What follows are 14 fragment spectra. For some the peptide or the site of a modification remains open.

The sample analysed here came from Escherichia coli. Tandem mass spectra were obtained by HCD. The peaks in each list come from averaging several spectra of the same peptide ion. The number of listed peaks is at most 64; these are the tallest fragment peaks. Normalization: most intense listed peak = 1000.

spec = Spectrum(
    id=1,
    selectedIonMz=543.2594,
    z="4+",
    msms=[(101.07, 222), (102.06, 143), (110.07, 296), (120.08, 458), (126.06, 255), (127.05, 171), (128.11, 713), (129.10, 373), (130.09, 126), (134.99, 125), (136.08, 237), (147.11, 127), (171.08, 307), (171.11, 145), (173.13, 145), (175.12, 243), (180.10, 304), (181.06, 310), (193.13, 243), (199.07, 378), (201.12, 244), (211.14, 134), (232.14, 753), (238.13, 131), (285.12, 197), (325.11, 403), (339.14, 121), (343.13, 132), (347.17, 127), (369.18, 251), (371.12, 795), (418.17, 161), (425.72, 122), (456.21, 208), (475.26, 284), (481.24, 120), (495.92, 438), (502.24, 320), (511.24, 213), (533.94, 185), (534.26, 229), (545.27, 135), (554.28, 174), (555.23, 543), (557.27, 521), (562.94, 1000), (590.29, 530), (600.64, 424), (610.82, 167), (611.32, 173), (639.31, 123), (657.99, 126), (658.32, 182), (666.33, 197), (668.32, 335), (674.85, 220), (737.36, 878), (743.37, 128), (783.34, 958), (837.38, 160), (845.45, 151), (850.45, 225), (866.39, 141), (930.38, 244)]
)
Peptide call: E[-18.0106]SGDISNHQIEQIFDKDGR
Confidence: 99%
Other candidates: none
Stretches of unproven order: E1-S2, G3-D4, E11-Q12
Peak assignments: 562.94 y14^3, 737.36 y6, 371.12 b4, 232.14 y2, 590.29 y5, 120.08 F immonium, 495.92 y12^3, 600.64 y15^3, 199.07 b2, 181.06 b2-H2O, 171.08 a2, 110.07 H immonium, 475.26 y4, 369.18 y6^2, 201.12 int. IS, 175.12 y1, 850.45 y7, 101.07 Q immonium, 674.85 y11^2, 666.33 y11-NH3^2, 533.94 y13^3, 658.32 y17^3 iso1, 554.28 y9^2, 611.32 y10^2 iso1, 610.82 y10^2, 173.13 int. IS-CO, 102.06 E immonium, 545.27 y9-H2O^2, 343.13 a4, 238.13 y4^2, 743.37 y12^2, 347.17 y3, 657.99 y17^3, 425.72 y7^2, 339.14 int. SNH, 481.24 y8-NH3^2

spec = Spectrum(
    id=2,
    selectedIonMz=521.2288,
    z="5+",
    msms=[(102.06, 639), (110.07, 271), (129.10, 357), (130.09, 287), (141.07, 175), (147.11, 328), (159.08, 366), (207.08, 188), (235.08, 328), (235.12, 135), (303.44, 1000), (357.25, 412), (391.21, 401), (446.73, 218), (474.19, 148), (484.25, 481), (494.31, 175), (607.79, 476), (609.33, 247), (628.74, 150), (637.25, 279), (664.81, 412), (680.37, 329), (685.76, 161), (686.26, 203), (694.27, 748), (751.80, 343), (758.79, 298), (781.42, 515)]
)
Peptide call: ENTGGNQHHNSDNETGETADHPIK
Confidence: 90%
Other candidates: none
Stretches of unproven order: E1-T15, G16-E17, P22-I23
Peak assignments: 694.27 b13-H2O^2, 102.06 a1, 781.42 y7, 484.25 y9^2, 357.25 y3, 391.21 y7^2, 159.08 int. TG, 129.10 y1-H2O, 680.37 y6, 147.11 y1, 758.79 b14-H2O^2, 130.09 y1-NH3, 637.25 b12-H2O^2, 110.07 H immonium, 609.33 y5, 446.73 y8-H2O^2, 494.31 y4, 141.07 int. TG-H2O, 235.12 int. HP

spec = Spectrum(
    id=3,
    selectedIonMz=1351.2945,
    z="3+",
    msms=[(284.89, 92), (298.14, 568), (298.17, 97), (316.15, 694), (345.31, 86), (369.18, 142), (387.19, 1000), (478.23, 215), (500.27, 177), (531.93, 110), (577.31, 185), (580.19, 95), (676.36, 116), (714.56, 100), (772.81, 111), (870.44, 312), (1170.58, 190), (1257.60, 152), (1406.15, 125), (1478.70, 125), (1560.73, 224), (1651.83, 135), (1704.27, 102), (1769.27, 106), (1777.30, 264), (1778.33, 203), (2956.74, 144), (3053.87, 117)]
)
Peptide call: DSLAIFGN[+0.9840]DYPTEDGTGVRDYIHVMDLADGHVVAMEK
Confidence: 50%
Other candidates: DSLAIFGNDYPTEDGTGVR[+0.9840]DYIHVMDLADGHVVAMEK - 10%
The fragments leave the site open.
Peak assignments for the first candidate: 387.19 b4, 316.15 b3, 298.14 b3-H2O, 870.44 y8, 478.23 y4, 577.31 y5, 500.27 b5, 369.18 b4-H2O, 1651.83 y15, 676.36 y6

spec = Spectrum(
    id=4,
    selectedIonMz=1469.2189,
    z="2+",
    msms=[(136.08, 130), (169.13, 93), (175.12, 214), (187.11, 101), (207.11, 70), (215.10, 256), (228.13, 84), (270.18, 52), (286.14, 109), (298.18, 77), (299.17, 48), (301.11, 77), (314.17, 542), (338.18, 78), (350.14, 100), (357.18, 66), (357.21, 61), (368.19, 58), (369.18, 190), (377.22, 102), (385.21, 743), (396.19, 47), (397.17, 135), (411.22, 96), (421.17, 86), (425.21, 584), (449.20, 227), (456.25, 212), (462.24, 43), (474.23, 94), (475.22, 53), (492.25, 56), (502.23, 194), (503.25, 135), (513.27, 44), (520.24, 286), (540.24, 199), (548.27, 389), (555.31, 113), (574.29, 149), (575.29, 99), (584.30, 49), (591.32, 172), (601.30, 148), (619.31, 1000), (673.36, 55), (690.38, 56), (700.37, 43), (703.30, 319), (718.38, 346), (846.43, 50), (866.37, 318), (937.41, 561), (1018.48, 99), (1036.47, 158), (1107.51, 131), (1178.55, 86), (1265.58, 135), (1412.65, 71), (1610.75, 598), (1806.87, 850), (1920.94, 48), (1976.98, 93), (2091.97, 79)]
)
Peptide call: DVVAYAVQN[+0.9840]GIPVPTFSAAVAYYDSYR
Confidence: 99%
Other candidates: none
Taxon: Escherichia coli; Stretches of unproven order: D1-V2, P12-V13, P14-T15
Peak assignments: 619.31 b6, 1806.87 y16, 385.21 b4, 1610.75 y14, 425.21 y3, 937.41 y7, 314.17 b3, 548.27 b5, 718.38 b7, 703.30 y5, 866.37 y6, 215.10 b2, 175.12 y1, 540.24 y4, 591.32 a6, 1036.47 y8, 601.30 b6-H2O, 1265.58 y11, 1107.51 y9, 136.08 Y immonium, 286.14 int. N[+0.9840]GI, 187.11 a2, 575.29 int. PTFSAA, 1018.48 b10, 1976.98 y18, 1178.55 y10, 228.13 int. VQ, 338.18 y2, 301.11 int. QN[+0.9840]G, 298.18 int. VPT, 1412.65 y12, 357.21 a4, 690.38 a7, 270.18 int. VVA, 846.43 b8, 299.17 int. AVQ, 462.24 int. YAVQ, 700.37 b7-H2O

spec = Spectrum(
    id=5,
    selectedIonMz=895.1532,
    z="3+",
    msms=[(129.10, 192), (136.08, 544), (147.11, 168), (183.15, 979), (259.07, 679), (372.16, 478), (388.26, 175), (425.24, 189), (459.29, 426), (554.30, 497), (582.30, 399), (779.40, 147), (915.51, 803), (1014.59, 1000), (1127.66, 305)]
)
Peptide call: E[-18.0106]M[+15.9949]LPIVDKPMIQYIVDEIVAAGIK
Confidence: 90%
Other candidates: none
Taxon: Escherichia coli; Stretches of unproven order: E1-M2, P4-I5, V6-I14, D16-V19, A21-I23
Peak assignments: 1014.59 y10, 915.51 y9, 259.07 b2, 136.08 Y immonium, 554.30 a5, 372.16 b3, 459.29 y5, 582.30 b5, 129.10 y1-H2O, 425.24 int. PIVD, 388.26 y4, 147.11 y1

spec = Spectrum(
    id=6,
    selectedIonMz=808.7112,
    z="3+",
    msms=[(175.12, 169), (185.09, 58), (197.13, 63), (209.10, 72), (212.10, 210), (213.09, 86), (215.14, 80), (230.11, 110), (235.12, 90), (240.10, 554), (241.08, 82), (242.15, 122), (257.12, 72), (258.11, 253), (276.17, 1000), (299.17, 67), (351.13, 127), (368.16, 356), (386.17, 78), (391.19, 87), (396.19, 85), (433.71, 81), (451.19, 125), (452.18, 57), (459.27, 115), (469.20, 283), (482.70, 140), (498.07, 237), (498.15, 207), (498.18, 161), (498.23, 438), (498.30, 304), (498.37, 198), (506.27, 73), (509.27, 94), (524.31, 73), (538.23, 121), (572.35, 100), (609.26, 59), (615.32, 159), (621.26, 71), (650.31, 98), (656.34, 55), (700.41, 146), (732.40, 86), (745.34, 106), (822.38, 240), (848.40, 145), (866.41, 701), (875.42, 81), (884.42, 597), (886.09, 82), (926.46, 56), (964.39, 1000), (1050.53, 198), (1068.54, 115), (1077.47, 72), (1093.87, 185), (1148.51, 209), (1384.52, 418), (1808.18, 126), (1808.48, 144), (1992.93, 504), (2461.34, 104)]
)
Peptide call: EQQTSTFLGNGIAIPH[+79.9663]GTTDTR
Confidence: 99%
Other candidates: none
Taxon: Escherichia coli; Stretches of unproven order: E1-Q2, T4-T6, F7-L8, G9-I12, P15-H16, G17-T19
Peak assignments: 964.39 y8, 276.17 y2, 866.41 y16-H2O^2, 240.10 b2-H2O, 368.16 b3-H2O, 469.20 b4-H2O, 258.11 b2, 1148.51 y10, 175.12 y1, 482.70 y8^2, 242.15 int. GIA, 230.11 a2, 745.34 y14^2, 650.31 y6, 391.19 y3, 241.08 b2-NH3, 875.42 y16^2, 386.17 b3, 257.12 int. QQ, 1077.47 y9

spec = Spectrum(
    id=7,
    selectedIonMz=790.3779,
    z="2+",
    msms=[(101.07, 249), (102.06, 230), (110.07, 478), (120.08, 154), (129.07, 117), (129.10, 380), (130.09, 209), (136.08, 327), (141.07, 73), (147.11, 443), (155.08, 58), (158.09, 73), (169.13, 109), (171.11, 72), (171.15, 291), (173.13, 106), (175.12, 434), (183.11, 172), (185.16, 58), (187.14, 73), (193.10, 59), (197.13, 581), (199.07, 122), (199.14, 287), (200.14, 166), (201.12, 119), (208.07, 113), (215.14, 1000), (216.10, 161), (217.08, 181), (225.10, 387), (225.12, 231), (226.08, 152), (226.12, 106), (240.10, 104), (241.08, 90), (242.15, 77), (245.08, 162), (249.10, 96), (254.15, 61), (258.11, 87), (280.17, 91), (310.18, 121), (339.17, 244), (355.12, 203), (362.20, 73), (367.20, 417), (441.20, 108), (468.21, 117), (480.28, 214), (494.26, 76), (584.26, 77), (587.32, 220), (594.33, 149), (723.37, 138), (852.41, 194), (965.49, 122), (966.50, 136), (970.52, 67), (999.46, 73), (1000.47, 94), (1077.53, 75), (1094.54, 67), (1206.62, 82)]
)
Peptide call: ELNEQ[+0.9840]LEENLGYK
Confidence: 85%
Other candidates: ELN[+0.9840]EQLEENLGYK - 15%
The fragments leave the site open.
Taxon: Escherichia coli; Stretches of unproven order: E1-E4
Peak assignments for the first candidate: 215.14 a2, 147.11 y1, 367.20 y3, 129.10 y1-H2O, 136.08 Y immonium, 339.17 b3-H2O, 225.12 b2-H2O, 102.06 a1, 480.28 y4, 130.09 y1-NH3, 852.41 y7, 594.33 y5, 723.37 y6, 966.50 y8 iso1, 965.49 y8, 310.18 y2, 468.21 b4-H2O, 1094.54 y9

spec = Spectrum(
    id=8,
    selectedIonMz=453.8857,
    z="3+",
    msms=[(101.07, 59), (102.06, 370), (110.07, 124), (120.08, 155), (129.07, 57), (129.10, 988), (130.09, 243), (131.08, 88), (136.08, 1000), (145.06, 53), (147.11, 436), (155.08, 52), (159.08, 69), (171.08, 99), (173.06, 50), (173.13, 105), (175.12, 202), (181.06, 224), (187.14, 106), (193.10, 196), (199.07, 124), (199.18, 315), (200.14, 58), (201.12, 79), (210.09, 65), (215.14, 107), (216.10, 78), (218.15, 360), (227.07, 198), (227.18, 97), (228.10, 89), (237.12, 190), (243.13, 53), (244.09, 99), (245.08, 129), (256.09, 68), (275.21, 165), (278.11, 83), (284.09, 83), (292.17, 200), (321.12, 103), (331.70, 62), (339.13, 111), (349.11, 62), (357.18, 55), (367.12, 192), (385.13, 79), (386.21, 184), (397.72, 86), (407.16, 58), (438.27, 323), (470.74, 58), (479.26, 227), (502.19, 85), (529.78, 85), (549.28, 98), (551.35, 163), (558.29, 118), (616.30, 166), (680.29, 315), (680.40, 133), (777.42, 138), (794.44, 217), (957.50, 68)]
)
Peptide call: EN[+0.9840]GTYNEIYKK
Confidence: 99%
Other candidates: none
Taxon: Escherichia coli; Stretches of unproven order: E1-N2
Peak assignments: 136.08 Y immonium, 129.10 y1-H2O, 147.11 y1, 102.06 a1, 438.27 y3, 130.09 y1-NH3, 479.26 y7^2, 794.44 y6, 292.17 int. YK, 227.07 b2-H2O, 275.21 y2, 551.35 y4, 777.42 y6-NH3, 680.40 y5, 245.08 b2, 558.29 y9^2, 215.14 int. EI-CO, 244.09 int. NE, 549.28 y9-H2O^2, 131.08 int. GT-CO, 397.72 y6^2, 529.78 y8^2, 278.11 int. YN, 284.09 b3-H2O, 385.13 b4-H2O, 216.10 int. NE-CO, 159.08 int. GT, 957.50 y7, 331.70 y5-H2O^2, 470.74 y7-NH3^2, 407.16 int. YNE, 357.18 int. NEI, 243.13 int. EI, 145.06 int. N[+0.9840]G-CO, 173.06 int. N[+0.9840]G

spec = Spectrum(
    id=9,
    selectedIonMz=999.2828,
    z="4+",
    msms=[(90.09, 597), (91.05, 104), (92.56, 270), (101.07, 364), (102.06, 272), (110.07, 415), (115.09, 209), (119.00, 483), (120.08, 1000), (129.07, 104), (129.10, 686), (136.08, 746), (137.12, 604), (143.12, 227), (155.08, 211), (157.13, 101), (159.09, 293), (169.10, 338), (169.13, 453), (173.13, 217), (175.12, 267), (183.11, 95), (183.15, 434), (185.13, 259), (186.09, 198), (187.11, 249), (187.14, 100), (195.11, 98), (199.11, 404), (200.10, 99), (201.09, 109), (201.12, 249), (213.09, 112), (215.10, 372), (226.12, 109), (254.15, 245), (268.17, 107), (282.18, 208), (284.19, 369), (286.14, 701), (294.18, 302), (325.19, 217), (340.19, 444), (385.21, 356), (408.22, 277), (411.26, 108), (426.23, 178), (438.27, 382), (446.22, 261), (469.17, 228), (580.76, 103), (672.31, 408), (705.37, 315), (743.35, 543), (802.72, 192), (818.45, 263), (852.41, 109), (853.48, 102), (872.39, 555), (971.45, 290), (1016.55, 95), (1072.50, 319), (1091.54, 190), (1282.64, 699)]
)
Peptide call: DVAVLNQLPLVEPEIVPVGATIDDTLPITVEAPEACPR
Confidence: 90%
Other candidates: none
Stretches of unproven order: D1-V2, L5-L8, P9-L26, P27-I28, P33-E34, A35-P37
Peak assignments: 286.14 b3, 1282.64 y12, 872.39 y8, 743.35 y7, 340.19 int. PEI, 672.31 y6, 215.10 b2, 284.19 int. AVL, 101.07 Q immonium, 385.21 b4, 1072.50 y10, 971.45 y9, 102.06 E immonium, 175.12 y1, 446.22 y4, 187.11 a2, 254.15 int. PVG, 325.19 int. PVGA, 426.23 int. PVGAT, 411.26 int. PITV, 853.48 b8

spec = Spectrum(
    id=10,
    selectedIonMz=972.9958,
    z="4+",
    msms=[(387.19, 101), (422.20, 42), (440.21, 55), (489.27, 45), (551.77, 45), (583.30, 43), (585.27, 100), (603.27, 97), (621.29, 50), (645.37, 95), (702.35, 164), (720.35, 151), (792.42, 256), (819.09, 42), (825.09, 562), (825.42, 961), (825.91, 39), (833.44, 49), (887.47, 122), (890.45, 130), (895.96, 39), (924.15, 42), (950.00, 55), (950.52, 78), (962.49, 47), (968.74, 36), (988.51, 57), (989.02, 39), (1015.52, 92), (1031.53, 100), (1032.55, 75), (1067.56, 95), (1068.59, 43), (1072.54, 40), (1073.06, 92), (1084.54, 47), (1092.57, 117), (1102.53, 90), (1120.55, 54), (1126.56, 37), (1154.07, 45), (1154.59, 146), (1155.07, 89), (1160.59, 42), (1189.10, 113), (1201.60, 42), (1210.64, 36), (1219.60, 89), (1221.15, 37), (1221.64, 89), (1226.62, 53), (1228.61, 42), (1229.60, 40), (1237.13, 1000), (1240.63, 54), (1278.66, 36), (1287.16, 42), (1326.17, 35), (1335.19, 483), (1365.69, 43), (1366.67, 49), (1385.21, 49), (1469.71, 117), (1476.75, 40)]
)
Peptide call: EQLSYVIGTEVPVPGGEASAIQSVHITHVEDAAN[+0.9840]TLR
Confidence: 75%
Other candidates: EQLSYVIGTEVPVPGGEASAIQ[+0.9840]SVHITHVEDAANTLR - 10%
The fragments leave the site open.
Taxon: Escherichia coli
Peak assignments for the first candidate: 825.42 y24^3, 702.35 b6-H2O, 720.35 b6, 890.45 b8, 887.47 y16-H2O^2, 1092.57 a10, 1189.10 y23^2, 387.19 int. GTEV, 603.27 b5-H2O, 1067.56 y20^2, 1102.53 b10-H2O, 1219.60 b11, 988.51 y18^2, 440.21 b4-H2O, 1120.55 b10, 621.29 b5, 833.44 b7, 1385.21 y27^2, 1160.59 y22^2, 1228.61 y24-H2O^2, 1201.60 b11-H2O, 1287.16 y25^2, 989.02 y18^2 iso1, 1126.56 y10, 968.74 p-NH3^4, 1278.66 y25-NH3^2

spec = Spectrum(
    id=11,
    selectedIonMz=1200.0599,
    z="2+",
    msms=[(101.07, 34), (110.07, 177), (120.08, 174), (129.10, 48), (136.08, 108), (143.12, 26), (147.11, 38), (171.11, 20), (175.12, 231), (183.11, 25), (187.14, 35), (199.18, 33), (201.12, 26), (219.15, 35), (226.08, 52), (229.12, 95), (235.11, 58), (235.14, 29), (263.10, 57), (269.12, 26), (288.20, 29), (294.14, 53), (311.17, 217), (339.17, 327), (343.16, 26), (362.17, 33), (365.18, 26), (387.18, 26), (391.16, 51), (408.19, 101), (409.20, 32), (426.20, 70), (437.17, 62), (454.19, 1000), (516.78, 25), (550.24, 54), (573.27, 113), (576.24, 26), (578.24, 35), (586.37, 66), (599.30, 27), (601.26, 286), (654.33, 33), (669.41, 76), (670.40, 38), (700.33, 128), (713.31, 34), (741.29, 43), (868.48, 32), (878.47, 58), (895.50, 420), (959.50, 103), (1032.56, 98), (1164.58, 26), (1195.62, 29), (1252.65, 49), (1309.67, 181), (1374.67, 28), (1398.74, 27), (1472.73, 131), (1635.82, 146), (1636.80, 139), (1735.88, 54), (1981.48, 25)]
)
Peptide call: E[-18.0106]NIDFVYYGGYHPEM[+15.9949]GQILR
Confidence: 90%
Other candidates: none
Taxon: Escherichia coli; Stretches of unproven order: E1-N2, Y7-H12, P13-M15, G16-I18
Peak assignments: 454.19 b4, 895.50 y8-CH4SO, 339.17 b3, 601.26 b5, 175.12 y1, 311.17 a3, 1309.67 y12-CH4SO, 110.07 H immonium, 120.08 F immonium, 1472.73 y13-CH4SO, 700.33 b6, 573.27 a5, 136.08 Y immonium, 959.50 y8, 1032.56 y9-CH4SO, 229.12 int. ID, 669.41 y6-CH4SO, 426.20 a4, 586.37 y5, 437.17 b4-NH3, 235.11 int. DF-CO, 263.10 int. DF, 226.08 b2, 1252.65 y11-CH4SO, 101.07 Q immonium, 362.17 int. DFV, 288.20 y2, 1195.62 y10-CH4SO, 201.12 int. ID-CO, 343.16 int. NID

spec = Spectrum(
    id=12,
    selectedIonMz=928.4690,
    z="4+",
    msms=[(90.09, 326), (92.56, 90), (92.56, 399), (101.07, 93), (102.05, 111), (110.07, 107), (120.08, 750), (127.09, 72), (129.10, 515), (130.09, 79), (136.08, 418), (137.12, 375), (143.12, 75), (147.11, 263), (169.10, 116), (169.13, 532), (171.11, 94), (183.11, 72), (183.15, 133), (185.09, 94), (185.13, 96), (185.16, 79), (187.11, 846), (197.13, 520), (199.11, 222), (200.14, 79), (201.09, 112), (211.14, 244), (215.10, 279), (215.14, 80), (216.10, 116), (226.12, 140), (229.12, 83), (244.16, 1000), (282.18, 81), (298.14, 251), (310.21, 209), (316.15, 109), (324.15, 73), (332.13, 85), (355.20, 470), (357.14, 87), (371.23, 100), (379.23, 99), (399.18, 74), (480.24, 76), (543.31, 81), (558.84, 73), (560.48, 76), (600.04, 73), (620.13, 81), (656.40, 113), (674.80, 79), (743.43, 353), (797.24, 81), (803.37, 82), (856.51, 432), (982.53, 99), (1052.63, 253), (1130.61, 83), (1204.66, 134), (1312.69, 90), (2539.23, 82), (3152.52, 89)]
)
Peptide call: DVTTGDTLCDPDAPIILERMEFPEPVISIAVEPK
Confidence: 90%
Other candidates: none
Taxon: Escherichia coli; Stretches of unproven order: D1-V2, T4-L8, C9-E24, P25-V26, A30-V31
Peak assignments: 244.16 y2, 187.11 y3^2, 120.08 F immonium, 169.13 int. PV-CO, 197.13 int. PV, 129.10 y1-H2O, 355.20 y3-H2O, 856.51 y8, 743.43 y7, 215.10 b2, 147.11 y1, 1052.63 y10, 298.14 b3-H2O, 211.14 int. PI, 310.21 int. PVI, 183.15 int. PI-CO, 169.10 int. AP, 656.40 y6, 102.05 E immonium, 316.15 b3, 371.23 int. SIAV, 185.13 int. IA, 171.11 int. AV, 332.13 int. LCD, 229.12 int. VE, 803.37 b8, 282.18 int. API, 543.31 y5, 215.14 int. TL, 130.09 y1-NH3, 143.12 int. AV-CO, 399.18 b4-H2O, 324.15 int. PEP

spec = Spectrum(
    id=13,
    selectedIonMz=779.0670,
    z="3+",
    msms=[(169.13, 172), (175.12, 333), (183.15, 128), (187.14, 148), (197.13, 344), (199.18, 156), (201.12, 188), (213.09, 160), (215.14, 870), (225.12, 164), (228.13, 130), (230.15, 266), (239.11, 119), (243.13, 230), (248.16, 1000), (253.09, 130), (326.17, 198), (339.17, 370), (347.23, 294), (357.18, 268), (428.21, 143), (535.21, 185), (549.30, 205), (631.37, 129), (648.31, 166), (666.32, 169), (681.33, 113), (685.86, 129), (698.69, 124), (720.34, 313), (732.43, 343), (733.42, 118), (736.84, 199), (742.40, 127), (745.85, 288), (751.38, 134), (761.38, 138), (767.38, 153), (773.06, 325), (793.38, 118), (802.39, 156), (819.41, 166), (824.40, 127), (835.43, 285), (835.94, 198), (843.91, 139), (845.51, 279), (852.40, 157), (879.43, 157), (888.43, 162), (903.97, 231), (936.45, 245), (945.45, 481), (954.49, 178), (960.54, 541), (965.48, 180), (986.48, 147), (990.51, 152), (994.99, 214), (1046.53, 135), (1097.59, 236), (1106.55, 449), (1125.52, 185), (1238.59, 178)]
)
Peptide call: ELNATHWIC[+57.0215]LHDITANVVTK
Confidence: 99%
Other candidates: none
Taxon: Escherichia coli; Stretches of unproven order: E1-L2, T19-K20
Peak assignments: 248.16 y2, 215.14 a2, 960.54 y9, 945.45 b16^2, 339.17 b3-H2O, 732.43 y7, 773.06 p-H2O^3, 347.23 y3, 745.85 b12^2, 845.51 y8, 357.18 b3, 230.15 y2-H2O, 936.45 b16-H2O^2, 1097.59 y10, 903.97 y15^2, 243.13 b2, 994.99 b17^2, 549.30 y10^2, 736.84 b12-H2O^2, 201.12 int. VT, 1125.52 b9, 965.48 b8, 954.49 y16^2, 1238.59 b10, 666.32 b6, 648.31 b6-H2O, 225.12 b2-H2O, 888.43 b15^2, 879.43 b15-H2O^2, 852.40 b7, 802.39 b13^2, 986.48 b17-NH3^2, 428.21 b4, 843.91 b14-H2O^2, 228.13 int. LN, 253.09 int. HD, 631.37 y6, 685.86 y12^2, 824.40 a7, 742.40 y13^2, 239.11 int. TH, 793.38 b13-H2O^2

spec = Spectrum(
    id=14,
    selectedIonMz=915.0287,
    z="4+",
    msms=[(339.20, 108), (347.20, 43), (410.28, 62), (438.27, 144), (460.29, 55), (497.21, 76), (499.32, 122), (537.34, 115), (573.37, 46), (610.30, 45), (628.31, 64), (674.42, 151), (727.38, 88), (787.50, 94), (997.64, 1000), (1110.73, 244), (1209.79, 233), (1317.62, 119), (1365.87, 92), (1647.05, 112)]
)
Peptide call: EAGAWLVNFNNTPILWAIPALGVVLPLLTILTAR
Confidence: 90%
Other candidates: none
Taxon: Escherichia coli; Stretches of unproven order: E1-L6, N8-T12, P13-I18, P19-L21, G22-V23, P26-L27, T32-R34
Peak assignments: 997.64 y9, 1110.73 y10, 1209.79 y11, 674.42 y6, 438.27 int. PALGV, 499.32 y9^2, 1317.62 b12, 537.34 int. PALGVV, 1647.05 y16, 339.20 int. PALG, 787.50 y7, 1365.87 y13, 727.38 b7, 497.21 b5-H2O, 628.31 b6, 460.29 y4, 573.37 y5, 610.30 b6-H2O, 347.20 y3